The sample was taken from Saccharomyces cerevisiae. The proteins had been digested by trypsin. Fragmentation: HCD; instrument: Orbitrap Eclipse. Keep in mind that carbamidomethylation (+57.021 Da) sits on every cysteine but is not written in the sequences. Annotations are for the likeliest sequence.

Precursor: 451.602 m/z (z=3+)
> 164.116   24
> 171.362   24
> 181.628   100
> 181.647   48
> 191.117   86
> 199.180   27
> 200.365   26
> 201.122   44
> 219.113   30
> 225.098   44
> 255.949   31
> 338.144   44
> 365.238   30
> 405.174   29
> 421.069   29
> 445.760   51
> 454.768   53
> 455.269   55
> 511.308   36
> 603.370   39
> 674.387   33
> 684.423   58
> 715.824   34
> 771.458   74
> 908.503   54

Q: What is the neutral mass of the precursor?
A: Result 1351.784 Da; calc: (m/z − 1.00728) × 3.

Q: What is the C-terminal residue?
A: K, lysine.

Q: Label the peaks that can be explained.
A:
m/z 684.423: y_6
m/z 771.458: y_7
m/z 908.503: y_8
m/z 454.768: y_8++
m/z 511.308: y_9++
m/z 603.370: y_11++
m/z 219.113: b_2
m/z 445.760: y_8-H2O++
m/z 191.117: a_2
m/z 225.098: internal HS
m/z 455.269: y_8++ isotope

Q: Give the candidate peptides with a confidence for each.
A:
1) FAIIHSPIDVLK: very high

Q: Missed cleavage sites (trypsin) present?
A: Count: 0.